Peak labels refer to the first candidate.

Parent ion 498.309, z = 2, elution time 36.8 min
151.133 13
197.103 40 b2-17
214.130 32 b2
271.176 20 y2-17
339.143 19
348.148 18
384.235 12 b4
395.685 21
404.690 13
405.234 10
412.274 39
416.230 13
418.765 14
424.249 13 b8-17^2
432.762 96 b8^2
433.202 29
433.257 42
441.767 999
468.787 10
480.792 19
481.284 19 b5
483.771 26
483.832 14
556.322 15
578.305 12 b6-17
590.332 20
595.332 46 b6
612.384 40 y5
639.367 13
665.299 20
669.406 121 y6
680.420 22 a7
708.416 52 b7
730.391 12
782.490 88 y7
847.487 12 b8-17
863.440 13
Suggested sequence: GRIGPNIRL - almost certain, 99%
Modifications: none; Elemental formula: C43H78N16O11; Monoisotopic mass: 994.6036 Da; Explained intensity: 31%; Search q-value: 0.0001; Organism: Homo sapiens; Observed mass: 994.603 Da; Residues whose order the peaks leave open: G1-R2

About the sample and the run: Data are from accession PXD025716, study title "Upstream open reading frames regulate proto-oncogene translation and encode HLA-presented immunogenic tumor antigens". The material is from Homo sapiens. Peptides analyzed as is, no protease digest. Peptides were fragmented with CID.